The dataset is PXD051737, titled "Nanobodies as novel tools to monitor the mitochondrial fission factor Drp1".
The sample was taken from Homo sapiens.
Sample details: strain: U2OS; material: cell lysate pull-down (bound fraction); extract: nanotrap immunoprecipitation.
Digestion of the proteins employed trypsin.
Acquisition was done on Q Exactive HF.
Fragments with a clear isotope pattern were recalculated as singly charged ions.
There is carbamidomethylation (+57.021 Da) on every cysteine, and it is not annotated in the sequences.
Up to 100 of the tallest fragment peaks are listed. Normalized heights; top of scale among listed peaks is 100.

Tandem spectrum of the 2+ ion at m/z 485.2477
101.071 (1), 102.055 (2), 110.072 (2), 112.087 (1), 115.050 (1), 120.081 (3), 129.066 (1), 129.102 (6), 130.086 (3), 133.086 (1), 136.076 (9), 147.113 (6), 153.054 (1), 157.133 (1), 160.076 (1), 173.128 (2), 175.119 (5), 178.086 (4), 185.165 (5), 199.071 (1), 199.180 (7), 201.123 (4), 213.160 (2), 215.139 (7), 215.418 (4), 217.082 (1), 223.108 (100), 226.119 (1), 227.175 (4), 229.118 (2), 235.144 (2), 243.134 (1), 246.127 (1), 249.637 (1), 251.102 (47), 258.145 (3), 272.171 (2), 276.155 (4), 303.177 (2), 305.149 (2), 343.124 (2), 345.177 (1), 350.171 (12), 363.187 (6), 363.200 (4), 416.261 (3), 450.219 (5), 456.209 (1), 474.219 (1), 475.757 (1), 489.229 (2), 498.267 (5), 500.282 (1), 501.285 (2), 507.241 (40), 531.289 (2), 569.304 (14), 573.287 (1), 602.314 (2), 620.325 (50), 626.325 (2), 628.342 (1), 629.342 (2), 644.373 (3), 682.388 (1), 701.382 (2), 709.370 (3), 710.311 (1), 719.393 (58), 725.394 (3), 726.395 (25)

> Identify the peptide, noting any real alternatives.
SYVLGSSEK
Match confidence: confident
Also possible: -

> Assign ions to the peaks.
immonium E 102.055
y1-H2O 129.102
y1-NH3 130.086
immonium Y 136.076
y1 147.113
int. VL-CO 185.165
int. SE-H2O 199.071
int. VL 213.160
int. SE 217.082
a2 223.108
b2 251.102
y2-H2O 258.145
y2 276.155
y3-H2O 345.177
b3 350.171
y3 363.187
y4 450.219
y5-H2O 489.229
y5 507.241
y6-H2O 602.314
y6 620.325
y7-H2O 701.382
y7 719.393